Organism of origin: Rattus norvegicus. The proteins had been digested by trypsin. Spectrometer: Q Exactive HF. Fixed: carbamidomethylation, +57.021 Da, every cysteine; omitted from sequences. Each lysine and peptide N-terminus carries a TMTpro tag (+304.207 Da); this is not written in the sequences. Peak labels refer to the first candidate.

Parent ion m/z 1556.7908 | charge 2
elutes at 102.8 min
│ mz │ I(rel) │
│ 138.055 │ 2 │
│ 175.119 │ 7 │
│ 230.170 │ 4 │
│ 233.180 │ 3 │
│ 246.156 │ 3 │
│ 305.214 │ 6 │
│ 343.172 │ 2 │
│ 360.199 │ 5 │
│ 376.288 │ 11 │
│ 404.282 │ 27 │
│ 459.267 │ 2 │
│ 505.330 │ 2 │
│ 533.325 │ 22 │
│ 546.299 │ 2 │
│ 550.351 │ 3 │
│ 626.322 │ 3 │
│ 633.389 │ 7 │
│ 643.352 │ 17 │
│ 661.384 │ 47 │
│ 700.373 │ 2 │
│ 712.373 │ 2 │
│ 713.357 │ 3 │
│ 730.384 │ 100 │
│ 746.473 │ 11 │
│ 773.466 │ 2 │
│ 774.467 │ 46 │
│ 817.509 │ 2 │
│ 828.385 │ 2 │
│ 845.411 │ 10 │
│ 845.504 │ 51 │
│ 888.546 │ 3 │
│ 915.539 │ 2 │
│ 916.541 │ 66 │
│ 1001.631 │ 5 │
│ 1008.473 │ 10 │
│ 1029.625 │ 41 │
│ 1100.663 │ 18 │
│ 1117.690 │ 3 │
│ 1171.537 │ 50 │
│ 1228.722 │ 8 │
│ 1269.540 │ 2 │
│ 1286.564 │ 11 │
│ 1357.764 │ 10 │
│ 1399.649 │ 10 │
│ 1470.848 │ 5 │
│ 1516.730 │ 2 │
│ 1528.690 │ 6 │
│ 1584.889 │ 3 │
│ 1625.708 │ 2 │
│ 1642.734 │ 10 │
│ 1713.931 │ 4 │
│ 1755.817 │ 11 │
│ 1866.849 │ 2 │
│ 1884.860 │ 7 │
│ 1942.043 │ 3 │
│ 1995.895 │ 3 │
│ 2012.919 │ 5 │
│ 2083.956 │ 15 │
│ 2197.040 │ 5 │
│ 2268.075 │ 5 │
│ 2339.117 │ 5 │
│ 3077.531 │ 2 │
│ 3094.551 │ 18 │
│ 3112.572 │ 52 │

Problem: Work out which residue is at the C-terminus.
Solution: Arginine [R].

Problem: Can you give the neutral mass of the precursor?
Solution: The expression (m/z − 1.00728) × 2 evaluates to 3111.567 Da.

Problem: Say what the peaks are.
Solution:
* 730.38 = y7
* 916.54 = b6
* 3112.57 = p
* 845.50 = b5
* 1171.54 = y10
* 661.38 = b3
* 774.47 = b4
* 1029.63 = b7
* 404.28 = b1
* 533.33 = b2
* 1100.66 = b8
* 643.35 = y6
* 2083.96 = y18
* 1286.56 = y11
* 1755.82 = y15
* 746.47 = a4
* 376.29 = a1
* 1008.47 = y9
* 1357.76 = b10
* 845.41 = y8
* 1399.65 = y12
* 1642.73 = y14
* 1228.72 = b9
* 175.12 = y1
* 1884.86 = y16
* 633.39 = a3
* 305.21 = intact tag
* 1528.69 = y13
* 2012.92 = y17
* 2339.12 = y21
* 2268.08 = y20
* 2197.04 = y19
* 1001.63 = a7
* 360.20 = y3
* 1470.85 = b11
* 1713.93 = b13
* 888.55 = a6
* 1995.90 = y17-NH3
* 713.36 = y7-NH3
* 1942.04 = b15
* 246.16 = y2
* 626.32 = y6-NH3
* 1584.89 = b12
* 712.37 = y7-H2O
* 1625.71 = y14-NH3
* 817.51 = a5
* 343.17 = y3-NH3
* 505.33 = a2
* 1269.54 = y11-NH3
* 546.30 = y5
* 459.27 = y4
* 828.39 = y8-NH3
* 1866.85 = y16-H2O

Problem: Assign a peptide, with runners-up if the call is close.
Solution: VEQIAAIAQELNELDYYDSPSVNAR (very high)

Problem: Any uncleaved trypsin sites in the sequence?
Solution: No site was missed.